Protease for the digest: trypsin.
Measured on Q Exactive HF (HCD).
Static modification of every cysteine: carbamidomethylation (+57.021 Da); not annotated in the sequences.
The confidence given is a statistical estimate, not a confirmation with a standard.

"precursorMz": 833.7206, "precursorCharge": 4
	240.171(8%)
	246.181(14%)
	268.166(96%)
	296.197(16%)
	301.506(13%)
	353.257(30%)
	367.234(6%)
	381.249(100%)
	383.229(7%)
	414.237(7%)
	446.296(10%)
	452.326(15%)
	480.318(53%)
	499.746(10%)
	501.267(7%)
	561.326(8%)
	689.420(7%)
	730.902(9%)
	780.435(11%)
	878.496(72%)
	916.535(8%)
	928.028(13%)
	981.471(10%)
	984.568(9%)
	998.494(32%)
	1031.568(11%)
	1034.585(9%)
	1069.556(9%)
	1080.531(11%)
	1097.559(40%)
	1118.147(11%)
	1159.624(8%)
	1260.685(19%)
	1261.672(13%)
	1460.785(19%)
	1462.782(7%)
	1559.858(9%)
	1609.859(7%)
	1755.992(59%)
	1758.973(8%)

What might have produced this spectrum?
AKVDSPTNQGVPAVLVPVVSLTQDNIKDTVVK
Confidence: confident

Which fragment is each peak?
246.181 [y2], 268.166 [VPA internal], 296.197 [VPV internal], 367.234 [VPAV internal], 381.249 [PAVL internal], 383.229 [PVVS internal], 414.237 [b4], 446.296 [y4], 480.318 [PAVLV internal], 499.746 [b10++], 501.267 [b5], 561.326 [y5], 689.420 [y6], 730.902 [y13++], 780.435 [y14++], 878.496 [y16++], 916.535 [y8], 928.028 [y17++], 981.471 [b10-NH3], 984.568 [y18++], 998.494 [b10], 1031.568 [y9], 1069.556 [a11], 1080.531 [b11-NH3], 1097.559 [b11], 1118.147 [y21++], 1159.624 [y10], 1260.685 [y11], 1460.785 [y13], 1559.858 [y14], 1755.992 [y16]

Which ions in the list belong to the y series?
y2, y4, y5, y6, y8, y9, y10, y11, y13, y14, y16, y17, y18 and y21.